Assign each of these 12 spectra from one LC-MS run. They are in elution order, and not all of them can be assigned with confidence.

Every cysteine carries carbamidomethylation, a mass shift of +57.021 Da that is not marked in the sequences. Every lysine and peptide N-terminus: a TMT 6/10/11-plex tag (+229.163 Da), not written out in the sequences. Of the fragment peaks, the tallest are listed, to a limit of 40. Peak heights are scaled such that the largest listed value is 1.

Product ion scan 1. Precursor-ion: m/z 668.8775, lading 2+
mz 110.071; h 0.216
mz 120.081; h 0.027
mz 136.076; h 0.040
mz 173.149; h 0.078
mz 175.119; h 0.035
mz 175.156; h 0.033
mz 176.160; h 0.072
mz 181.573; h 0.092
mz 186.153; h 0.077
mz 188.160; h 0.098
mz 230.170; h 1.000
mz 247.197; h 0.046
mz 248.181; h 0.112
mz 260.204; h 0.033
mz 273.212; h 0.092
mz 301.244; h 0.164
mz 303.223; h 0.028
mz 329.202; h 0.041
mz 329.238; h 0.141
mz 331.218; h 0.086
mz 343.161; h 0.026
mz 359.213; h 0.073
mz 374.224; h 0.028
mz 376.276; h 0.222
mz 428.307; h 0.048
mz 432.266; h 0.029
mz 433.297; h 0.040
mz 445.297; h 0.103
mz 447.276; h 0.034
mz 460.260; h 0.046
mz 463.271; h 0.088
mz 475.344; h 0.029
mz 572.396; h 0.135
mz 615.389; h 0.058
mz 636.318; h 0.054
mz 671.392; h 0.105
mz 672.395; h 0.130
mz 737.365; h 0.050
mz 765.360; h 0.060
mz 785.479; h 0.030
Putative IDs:
1) ESW(+3.99)EPVK (90%)
Error: -2.7 ppm | Explained intensity: 44% | Organism: Mus musculus
Explained peaks: {"376.276": "y1+", "475.344": "y2+", "572.396": "y3+", "359.213": "b1+", "636.318": "b3+", "765.360": "b4+", "331.218": "a1+", "737.365": "a4+", "230.170": "tag ion"}

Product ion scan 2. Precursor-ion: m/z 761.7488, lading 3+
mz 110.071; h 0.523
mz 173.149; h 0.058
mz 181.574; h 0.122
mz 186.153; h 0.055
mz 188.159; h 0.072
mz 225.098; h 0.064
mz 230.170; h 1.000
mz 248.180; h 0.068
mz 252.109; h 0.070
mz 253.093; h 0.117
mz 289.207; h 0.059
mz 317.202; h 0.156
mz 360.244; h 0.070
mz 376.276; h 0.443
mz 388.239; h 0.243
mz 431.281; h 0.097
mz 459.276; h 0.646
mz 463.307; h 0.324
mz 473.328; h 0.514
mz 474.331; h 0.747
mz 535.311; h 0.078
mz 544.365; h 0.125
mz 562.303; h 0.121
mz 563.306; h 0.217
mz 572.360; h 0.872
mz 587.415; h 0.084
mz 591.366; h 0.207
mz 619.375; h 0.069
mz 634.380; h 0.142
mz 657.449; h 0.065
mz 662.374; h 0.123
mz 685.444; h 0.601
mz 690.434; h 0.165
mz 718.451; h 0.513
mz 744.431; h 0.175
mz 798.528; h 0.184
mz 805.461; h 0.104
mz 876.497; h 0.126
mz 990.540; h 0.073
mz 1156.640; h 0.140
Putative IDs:
1) SAALLLQN(+0.98)DHNADVQSK (65%)
2) SAALLLQ(+0.98)NDHNADVQSK (30%)
Organism: Mus musculus
Explained peaks, taking the likeliest candidate: {"376.276": "y1+", "463.307": "y2+", "591.366": "y3+", "690.434": "y4+", "805.461": "y5+", "876.497": "y6+", "990.540": "y7+", "317.202": "b1+", "388.239": "b2+", "459.276": "b3+", "572.360": "b4+", "685.444": "b5+", "798.528": "b6+", "1156.640": "b9+", "289.207": "a1+", "360.244": "a2+", "431.281": "a3+", "544.365": "a4+", "657.449": "a5+", "225.098": "internal DH-CO", "252.109": "internal HN", "253.093": "internal DH", "110.071": "imm. H", "230.170": "tag ion"}

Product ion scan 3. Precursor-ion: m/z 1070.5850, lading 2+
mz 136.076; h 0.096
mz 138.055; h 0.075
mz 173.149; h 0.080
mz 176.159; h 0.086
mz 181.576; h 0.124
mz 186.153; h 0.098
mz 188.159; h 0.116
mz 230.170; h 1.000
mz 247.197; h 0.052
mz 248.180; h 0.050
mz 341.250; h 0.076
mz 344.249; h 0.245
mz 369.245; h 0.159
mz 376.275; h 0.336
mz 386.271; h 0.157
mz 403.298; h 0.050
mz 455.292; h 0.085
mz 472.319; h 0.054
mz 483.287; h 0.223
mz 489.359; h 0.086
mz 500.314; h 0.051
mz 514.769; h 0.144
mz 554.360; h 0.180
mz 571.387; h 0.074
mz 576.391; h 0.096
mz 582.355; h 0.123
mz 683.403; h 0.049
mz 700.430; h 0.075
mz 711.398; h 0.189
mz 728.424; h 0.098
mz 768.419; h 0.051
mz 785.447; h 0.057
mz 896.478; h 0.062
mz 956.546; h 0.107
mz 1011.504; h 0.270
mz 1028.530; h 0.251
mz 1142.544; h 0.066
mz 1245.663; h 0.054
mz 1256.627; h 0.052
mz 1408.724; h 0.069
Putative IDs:
1) RNVEGQDMLYQSLK via the M+1 peak (99%)
Explained intensity: 66%
Explained peaks: {"376.275": "y1+", "489.359": "y2+", "576.391": "y3+", "386.271": "b1+", "500.314": "b2+", "728.424": "b4+", "785.447": "b5+", "1028.530": "b7+", "514.769": "b7++", "483.287": "b2-NH3+", "582.355": "b3-NH3+", "711.398": "b4-NH3+", "768.419": "b5-NH3+", "896.478": "b6-NH3+", "1011.504": "b7-NH3+", "1142.544": "b8-NH3+", "472.319": "a2+", "571.387": "a3+", "700.430": "a4+", "136.076": "imm. Y", "230.170": "tag ion"}

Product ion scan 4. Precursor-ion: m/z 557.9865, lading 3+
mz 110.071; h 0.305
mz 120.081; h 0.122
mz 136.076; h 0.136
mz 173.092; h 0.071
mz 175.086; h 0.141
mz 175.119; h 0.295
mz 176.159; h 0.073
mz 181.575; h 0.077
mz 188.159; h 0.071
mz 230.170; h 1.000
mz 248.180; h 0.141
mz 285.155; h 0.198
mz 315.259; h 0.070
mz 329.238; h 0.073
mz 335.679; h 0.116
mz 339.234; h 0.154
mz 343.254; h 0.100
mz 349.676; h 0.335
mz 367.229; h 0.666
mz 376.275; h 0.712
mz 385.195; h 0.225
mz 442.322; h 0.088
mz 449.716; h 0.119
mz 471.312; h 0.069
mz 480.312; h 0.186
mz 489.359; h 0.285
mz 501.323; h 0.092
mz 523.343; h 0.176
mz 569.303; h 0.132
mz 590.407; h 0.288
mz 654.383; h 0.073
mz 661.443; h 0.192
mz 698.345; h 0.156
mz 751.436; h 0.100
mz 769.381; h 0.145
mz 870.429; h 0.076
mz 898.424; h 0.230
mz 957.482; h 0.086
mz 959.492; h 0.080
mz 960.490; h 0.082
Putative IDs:
1) HW(+15.99)EAELATLK (90%)
Error: -1.2 ppm | Explained intensity: 68% | Organism: Mus musculus
Explained peaks: {"376.275": "y1+", "489.359": "y2+", "590.407": "y3+", "661.443": "y4+", "367.229": "b1+", "569.303": "b2+", "285.155": "b2++", "698.345": "b3+", "349.676": "b3++", "769.381": "b4+", "385.195": "b4++", "898.424": "b5+", "449.716": "b5++", "339.234": "a1+", "870.429": "a5+", "173.092": "internal AT", "110.071": "imm. H", "230.170": "tag ion"}

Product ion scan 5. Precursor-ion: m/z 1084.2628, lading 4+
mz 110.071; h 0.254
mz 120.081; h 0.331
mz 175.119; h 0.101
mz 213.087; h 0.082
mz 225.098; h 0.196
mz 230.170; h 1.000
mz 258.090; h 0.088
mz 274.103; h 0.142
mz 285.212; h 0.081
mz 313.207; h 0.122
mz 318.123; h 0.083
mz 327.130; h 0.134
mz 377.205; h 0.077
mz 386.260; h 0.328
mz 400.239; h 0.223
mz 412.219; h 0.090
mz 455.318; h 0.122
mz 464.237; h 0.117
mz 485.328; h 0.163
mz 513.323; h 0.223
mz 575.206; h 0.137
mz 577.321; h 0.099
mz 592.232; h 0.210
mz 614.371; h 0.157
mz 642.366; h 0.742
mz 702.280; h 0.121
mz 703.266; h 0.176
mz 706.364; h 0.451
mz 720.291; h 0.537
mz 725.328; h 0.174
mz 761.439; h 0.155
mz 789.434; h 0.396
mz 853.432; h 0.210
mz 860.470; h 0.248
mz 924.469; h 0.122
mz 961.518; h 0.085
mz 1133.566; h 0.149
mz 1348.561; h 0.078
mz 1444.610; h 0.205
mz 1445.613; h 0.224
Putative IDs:
1) M(+15.99)SLEFATGDSTQPN(+0.98)GGLSHTGTPKPPGVQMDQPCCR (70%)
2) M(+15.99)SLEFATGDSTQ(+0.98)PNGGLSHTGTPKPPGVQMDQPCCR (10%)
3) M(+15.99)SLEFATGDSTQPNGGLSHTGTPKPPGVQ(+0.98)MDQPCCR (5%)
Organism: Mus musculus
Explained peaks, taking the likeliest candidate: {"175.119": "y1+", "592.232": "y4+", "720.291": "y5+", "1444.610": "y12+", "377.205": "b1+", "464.237": "b2+", "577.321": "b3+", "706.364": "b4+", "853.432": "b5+", "924.469": "b6+", "318.123": "y2-NH3+", "575.206": "y4-NH3+", "703.266": "y5-NH3+", "400.239": "b2-CH4SO+", "513.323": "b3-CH4SO+", "642.366": "b4-CH4SO+", "789.434": "b5-CH4SO+", "860.470": "b6-CH4SO+", "961.518": "b7-CH4SO+", "1133.566": "b9-CH4SO+", "274.103": "internal TGD", "327.130": "internal PN(+0.98)GG", "110.071": "imm. H", "120.081": "imm. F", "230.170": "tag ion", "1445.613": "y12+ isotope"}

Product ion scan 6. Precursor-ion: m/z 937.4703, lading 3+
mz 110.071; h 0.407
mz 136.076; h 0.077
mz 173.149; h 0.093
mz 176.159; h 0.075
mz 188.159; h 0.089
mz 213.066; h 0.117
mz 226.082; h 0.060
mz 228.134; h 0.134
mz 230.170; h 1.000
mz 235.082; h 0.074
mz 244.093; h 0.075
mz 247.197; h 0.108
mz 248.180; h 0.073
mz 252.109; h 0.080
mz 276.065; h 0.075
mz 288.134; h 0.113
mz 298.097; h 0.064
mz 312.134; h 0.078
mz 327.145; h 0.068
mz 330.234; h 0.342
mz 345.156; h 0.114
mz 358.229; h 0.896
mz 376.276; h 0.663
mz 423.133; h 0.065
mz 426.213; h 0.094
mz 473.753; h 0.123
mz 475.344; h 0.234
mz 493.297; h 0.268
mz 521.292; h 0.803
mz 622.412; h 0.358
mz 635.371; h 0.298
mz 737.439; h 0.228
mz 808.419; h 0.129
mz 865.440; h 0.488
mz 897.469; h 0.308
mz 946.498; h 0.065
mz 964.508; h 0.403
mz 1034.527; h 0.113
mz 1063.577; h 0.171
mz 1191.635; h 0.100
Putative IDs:
1) QYPW(+3.99)GVVQVENENHCDFVK (90%)
Error: -0.3 ppm | Explained intensity: 86%
Explained peaks: {"376.276": "y1+", "475.344": "y2+", "622.412": "y3+", "737.439": "y4+", "897.469": "y5+", "1034.527": "y6+", "358.229": "b1+", "521.292": "b2+", "808.419": "b4+", "865.440": "b5+", "964.508": "b6+", "1063.577": "b7+", "1191.635": "b8+", "946.498": "b6-H2O+", "330.234": "a1+", "493.297": "a2+", "226.082": "internal EN-H2O", "228.134": "internal VQ", "244.093": "internal EN", "252.109": "internal NH", "276.065": "internal CD", "288.134": "internal PW(+3.99)", "298.097": "internal HC", "345.156": "internal PW(+3.99)G", "423.133": "internal CDF", "110.071": "imm. H", "136.076": "imm. Y", "230.170": "tag ion"}

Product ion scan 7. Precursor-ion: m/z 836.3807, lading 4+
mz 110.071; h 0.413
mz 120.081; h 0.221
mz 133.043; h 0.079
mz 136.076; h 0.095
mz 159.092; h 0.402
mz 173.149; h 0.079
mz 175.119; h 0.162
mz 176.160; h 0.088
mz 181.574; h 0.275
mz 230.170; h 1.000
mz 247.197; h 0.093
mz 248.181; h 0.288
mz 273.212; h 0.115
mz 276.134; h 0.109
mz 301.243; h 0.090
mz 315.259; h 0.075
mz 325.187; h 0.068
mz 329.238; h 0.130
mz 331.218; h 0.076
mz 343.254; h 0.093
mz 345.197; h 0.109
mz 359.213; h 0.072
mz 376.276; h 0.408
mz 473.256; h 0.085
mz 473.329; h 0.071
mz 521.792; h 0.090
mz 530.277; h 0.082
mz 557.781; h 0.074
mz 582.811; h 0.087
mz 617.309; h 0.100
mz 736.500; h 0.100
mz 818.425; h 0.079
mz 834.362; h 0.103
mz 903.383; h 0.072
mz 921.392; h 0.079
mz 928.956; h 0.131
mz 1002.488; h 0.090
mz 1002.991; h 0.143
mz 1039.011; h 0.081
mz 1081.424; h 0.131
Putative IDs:
1) DQGSCGSCWAFGAVEAISDRTCIHTNGR via the M+1 peak (90%)
Explained intensity: 58% | Organism: Mus musculus
Explained peaks: {"175.119": "y1+", "557.781": "y9++", "928.956": "y17++", "1002.488": "y18++", "345.197": "b1+", "473.256": "b2+", "530.277": "b3+", "617.309": "b4+", "834.362": "b6+", "921.392": "b7+", "1081.424": "b8+", "903.383": "b7-H2O+", "276.134": "internal AFG", "110.071": "imm. H", "120.081": "imm. F", "133.043": "imm. C(cam)", "159.092": "imm. W", "230.170": "tag ion", "1002.991": "y18++ isotope"}

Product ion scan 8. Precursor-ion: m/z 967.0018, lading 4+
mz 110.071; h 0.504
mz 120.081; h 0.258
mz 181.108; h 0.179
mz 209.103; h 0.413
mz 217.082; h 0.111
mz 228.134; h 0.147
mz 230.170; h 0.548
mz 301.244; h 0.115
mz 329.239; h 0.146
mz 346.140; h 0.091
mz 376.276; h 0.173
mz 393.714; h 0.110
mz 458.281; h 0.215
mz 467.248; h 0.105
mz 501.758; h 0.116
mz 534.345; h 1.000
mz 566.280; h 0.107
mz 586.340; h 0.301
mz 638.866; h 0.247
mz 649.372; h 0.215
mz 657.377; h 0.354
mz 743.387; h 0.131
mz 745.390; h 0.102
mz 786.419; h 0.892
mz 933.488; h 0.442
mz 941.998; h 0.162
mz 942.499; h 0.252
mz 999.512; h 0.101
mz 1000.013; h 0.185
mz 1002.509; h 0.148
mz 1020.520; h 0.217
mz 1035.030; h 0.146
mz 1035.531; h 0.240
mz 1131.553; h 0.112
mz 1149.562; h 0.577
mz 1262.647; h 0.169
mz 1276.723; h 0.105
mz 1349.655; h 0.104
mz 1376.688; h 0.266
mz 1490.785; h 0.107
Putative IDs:
1) VEQAEFSELNLVAHADGTYAVDMQVLRN(+0.98)GTK (98%)
Error: +0.3 ppm | Explained intensity: 90% | Organism: Mus musculus
Explained peaks: {"376.276": "y1+", "534.345": "y3+", "649.372": "y4+", "1276.723": "y9+", "638.866": "y9++", "941.998": "y15++", "999.512": "y16++", "1035.030": "y17++", "329.239": "b1+", "458.281": "b2+", "586.340": "b3+", "657.377": "b4+", "786.419": "b5+", "933.488": "b6+", "1020.520": "b7+", "1149.562": "b8+", "1262.647": "b9+", "1376.688": "b10+", "1002.509": "b7-H2O+", "1131.553": "b8-H2O+", "301.244": "a1+", "181.108": "internal AH-CO", "209.103": "internal AH", "217.082": "internal SE", "228.134": "internal LN", "110.071": "imm. H", "120.081": "imm. F", "230.170": "tag ion", "942.499": "y15++ isotope", "1000.013": "y16++ isotope", "1035.531": "y17++ isotope"}

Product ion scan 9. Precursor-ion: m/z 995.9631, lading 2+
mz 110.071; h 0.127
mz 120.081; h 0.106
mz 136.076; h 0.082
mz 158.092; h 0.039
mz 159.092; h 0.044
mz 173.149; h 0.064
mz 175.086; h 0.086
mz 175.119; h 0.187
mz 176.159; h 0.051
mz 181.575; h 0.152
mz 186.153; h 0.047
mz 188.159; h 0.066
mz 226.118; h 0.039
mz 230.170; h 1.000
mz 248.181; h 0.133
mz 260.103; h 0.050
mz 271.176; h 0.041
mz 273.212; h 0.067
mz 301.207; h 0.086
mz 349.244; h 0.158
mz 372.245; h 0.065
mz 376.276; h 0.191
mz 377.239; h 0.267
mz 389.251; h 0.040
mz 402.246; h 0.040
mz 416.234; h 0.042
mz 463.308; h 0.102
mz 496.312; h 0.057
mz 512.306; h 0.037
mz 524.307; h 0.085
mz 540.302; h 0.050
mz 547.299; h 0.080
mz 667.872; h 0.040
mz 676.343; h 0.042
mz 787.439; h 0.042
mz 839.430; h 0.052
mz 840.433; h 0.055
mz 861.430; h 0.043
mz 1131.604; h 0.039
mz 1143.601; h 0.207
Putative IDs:
1) FFWEM(+15.99)AEEEGW(+15.99)IR (70%)
Explained peaks: {"175.119": "y1+", "547.299": "y4+", "676.343": "y5+", "377.239": "b1+", "524.307": "b2+", "839.430": "b4+", "158.092": "y1-NH3+", "271.176": "y2-NH3+", "349.244": "a1+", "496.312": "a2+", "120.081": "imm. F", "159.092": "imm. W", "230.170": "tag ion", "840.433": "b4+ isotope"}

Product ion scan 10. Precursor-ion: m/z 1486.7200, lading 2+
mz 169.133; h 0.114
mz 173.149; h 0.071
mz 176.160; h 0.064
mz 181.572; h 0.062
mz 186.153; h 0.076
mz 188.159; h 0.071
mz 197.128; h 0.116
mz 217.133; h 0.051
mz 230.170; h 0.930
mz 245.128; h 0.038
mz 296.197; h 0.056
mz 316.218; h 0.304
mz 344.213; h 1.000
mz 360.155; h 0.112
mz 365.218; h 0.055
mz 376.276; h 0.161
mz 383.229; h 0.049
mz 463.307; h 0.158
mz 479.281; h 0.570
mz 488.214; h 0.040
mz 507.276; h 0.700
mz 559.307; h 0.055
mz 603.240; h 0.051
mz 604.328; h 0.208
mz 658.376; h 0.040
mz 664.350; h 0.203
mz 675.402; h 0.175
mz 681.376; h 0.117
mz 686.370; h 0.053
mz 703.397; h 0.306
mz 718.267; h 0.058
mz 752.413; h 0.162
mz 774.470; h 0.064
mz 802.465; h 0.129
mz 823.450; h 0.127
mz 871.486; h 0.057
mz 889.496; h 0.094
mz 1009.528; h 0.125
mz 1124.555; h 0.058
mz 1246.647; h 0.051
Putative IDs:
1) NYPVVSIEDPFDQDDWAAW(+31.99)SK (90%)
Error: -0.9 ppm | Explained intensity: 93% | Organism: Mus musculus
Explained peaks: {"376.276": "y1+", "463.307": "y2+", "681.376": "y3+", "752.413": "y4+", "823.450": "y5+", "1009.528": "y6+", "1124.555": "y7+", "344.213": "b1+", "507.276": "b2+", "604.328": "b3+", "703.397": "b4+", "802.465": "b5+", "889.496": "b6+", "1246.647": "b9+", "664.350": "y3-NH3+", "686.370": "b4-NH3+", "871.486": "b6-H2O+", "316.218": "a1+", "479.281": "a2+", "675.402": "a4+", "774.470": "a5+", "169.133": "internal PV-CO", "197.128": "internal PV", "217.133": "internal PF-CO", "245.128": "internal PF", "296.197": "internal PVV", "360.155": "internal DPF", "383.229": "internal PVVS", "488.214": "internal PFDQ", "603.240": "internal PFDQD", "718.267": "internal PFDQDD", "230.170": "tag ion"}

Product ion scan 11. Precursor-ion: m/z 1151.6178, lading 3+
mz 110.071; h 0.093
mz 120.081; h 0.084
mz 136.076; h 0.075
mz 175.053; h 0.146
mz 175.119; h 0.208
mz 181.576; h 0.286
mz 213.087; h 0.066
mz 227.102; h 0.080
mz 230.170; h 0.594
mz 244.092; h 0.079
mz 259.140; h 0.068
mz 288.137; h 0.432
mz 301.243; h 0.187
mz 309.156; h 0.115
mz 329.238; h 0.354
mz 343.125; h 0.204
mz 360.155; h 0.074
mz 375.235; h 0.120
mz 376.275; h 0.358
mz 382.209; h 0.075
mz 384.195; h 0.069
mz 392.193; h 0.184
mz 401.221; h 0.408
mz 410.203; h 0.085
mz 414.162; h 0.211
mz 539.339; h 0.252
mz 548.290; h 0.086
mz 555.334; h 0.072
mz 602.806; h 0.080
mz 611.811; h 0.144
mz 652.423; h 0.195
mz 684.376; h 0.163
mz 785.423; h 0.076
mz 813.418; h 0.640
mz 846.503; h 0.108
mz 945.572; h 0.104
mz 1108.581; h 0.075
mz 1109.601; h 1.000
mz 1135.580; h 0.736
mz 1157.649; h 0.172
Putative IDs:
1) VPEEQ(+0.98)PPNTLIGSLAADYGLPDVGHLYK (90%)
Error: +1.0 ppm | Explained intensity: 43% | Organism: Mus musculus
Explained peaks: {"376.275": "y1+", "539.339": "y2+", "652.423": "y3+", "846.503": "y5+", "945.572": "y6+", "1157.649": "y8+", "329.238": "b1+", "555.334": "b3+", "684.376": "b4+", "813.418": "b5+", "301.243": "a1+", "785.423": "a5+", "309.156": "internal PPN", "410.203": "internal PPNT", "110.071": "imm. H", "136.076": "imm. Y", "230.170": "tag ion"}

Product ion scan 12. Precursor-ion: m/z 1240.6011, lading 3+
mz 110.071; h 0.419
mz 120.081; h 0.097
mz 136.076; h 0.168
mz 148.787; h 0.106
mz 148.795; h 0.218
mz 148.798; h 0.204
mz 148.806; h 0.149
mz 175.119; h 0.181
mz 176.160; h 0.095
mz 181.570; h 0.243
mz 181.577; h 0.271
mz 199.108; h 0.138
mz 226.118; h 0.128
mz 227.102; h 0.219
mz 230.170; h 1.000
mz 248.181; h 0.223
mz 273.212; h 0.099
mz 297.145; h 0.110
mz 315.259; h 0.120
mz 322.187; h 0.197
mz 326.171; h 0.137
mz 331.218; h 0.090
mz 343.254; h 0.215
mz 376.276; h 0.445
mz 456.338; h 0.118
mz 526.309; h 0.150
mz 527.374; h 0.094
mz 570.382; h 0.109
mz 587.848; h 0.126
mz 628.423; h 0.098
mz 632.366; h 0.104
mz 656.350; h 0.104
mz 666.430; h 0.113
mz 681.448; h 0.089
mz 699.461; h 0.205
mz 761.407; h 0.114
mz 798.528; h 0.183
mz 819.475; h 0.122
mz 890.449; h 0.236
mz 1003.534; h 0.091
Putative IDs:
1) TGMLEELQM(+15.99)EPEVVQ(+0.98)GLFPCVDELSDIHTR via the M+1 peak (25%)
2) TGMLEELQ(+0.98)M(+15.99)EPEVVQGLFPCVDELSDIHTR via the M+1 peak (20%)
3) TGMLEELQM(+15.99)EPEVVQGLFPCVDELSDIHTR via the M+2 peak (10%)
Explained peaks, taking the likeliest candidate: {"175.119": "y1+", "526.309": "y4+", "331.218": "b1+", "632.366": "b4+", "761.407": "b5+", "890.449": "b6+", "1003.534": "b7+", "326.171": "internal PEV", "110.071": "imm. H", "120.081": "imm. F", "230.170": "tag ion"}

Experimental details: The specimen is from Mus musculus. Cleaved with trypsin. The measurements used Orbitrap Eclipse as the mass spectrometer and HCD for fragmentation.